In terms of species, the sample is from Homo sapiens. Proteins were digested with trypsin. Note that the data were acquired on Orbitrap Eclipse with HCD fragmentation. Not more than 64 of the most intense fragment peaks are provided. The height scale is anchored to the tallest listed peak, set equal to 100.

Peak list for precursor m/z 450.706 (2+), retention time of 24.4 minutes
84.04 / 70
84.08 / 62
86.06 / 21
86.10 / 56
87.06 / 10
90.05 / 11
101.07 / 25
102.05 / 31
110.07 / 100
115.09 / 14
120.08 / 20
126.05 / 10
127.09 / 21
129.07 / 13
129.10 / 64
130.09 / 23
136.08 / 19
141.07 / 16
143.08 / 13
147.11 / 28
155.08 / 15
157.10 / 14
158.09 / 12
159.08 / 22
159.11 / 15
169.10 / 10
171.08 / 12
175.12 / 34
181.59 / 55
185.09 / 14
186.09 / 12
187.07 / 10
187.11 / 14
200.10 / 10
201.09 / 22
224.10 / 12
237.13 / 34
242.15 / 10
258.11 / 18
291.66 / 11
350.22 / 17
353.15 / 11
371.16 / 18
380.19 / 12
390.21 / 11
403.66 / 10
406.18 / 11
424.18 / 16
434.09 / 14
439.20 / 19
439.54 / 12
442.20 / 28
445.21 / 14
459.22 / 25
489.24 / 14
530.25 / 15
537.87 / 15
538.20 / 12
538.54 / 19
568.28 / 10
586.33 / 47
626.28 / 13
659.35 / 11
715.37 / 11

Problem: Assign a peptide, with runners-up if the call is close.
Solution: GPSEAPSGQA [0.99]

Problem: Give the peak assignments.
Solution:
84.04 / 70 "imm(E-H2O)"
84.08 / 62 "?"
86.06 / 21 "?"
86.10 / 56 "?"
87.06 / 10 "?"
90.05 / 11 "y1"
101.07 / 25 "imm(Q)"
102.05 / 31 "imm(E)"
110.07 / 100 "?"
115.09 / 14 "?"
120.08 / 20 "?"
126.05 / 10 "?"
127.09 / 21 "a2"
129.07 / 13 "?"
129.10 / 64 "?"
130.09 / 23 "?"
136.08 / 19 "?"
141.07 / 16 "?"
143.08 / 13 "?"
147.11 / 28 "?"
155.08 / 15 "b2"
157.10 / 14 "?"
158.09 / 12 "?"
159.08 / 22 "?"
159.11 / 15 "?"
169.10 / 10 "?"
171.08 / 12 "?"
175.12 / 34 "?"
181.59 / 55 "?"
185.09 / 14 "?"
186.09 / 12 "?"
187.07 / 10 "?"
187.11 / 14 "?"
200.10 / 10 "y2-H2O"
201.09 / 22 "y2-NH3"
224.10 / 12 "b3-H2O"
237.13 / 34 "?"
242.15 / 10 "?"
258.11 / 18 "y3-NH3"
291.66 / 11 "?"
350.22 / 17 "?"
353.15 / 11 "b4-H2O"
371.16 / 18 "b4"
380.19 / 12 "?"
390.21 / 11 "?"
403.66 / 10 "?"
406.18 / 11 "?"
424.18 / 16 "b5-H2O"
434.09 / 14 "?"
439.20 / 19 "?"
439.54 / 12 "?"
442.20 / 28 "b5"
445.21 / 14 "?"
459.22 / 25 "y5"
489.24 / 14 "?"
530.25 / 15 "y6"
537.87 / 15 "?"
538.20 / 12 "?"
538.54 / 19 "?"
568.28 / 10 "?"
586.33 / 47 "?"
626.28 / 13 "b7"
659.35 / 11 "?"
715.37 / 11 "?"

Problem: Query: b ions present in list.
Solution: b2, b4, b5 and b7.

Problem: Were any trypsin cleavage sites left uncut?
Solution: Zero missed sites.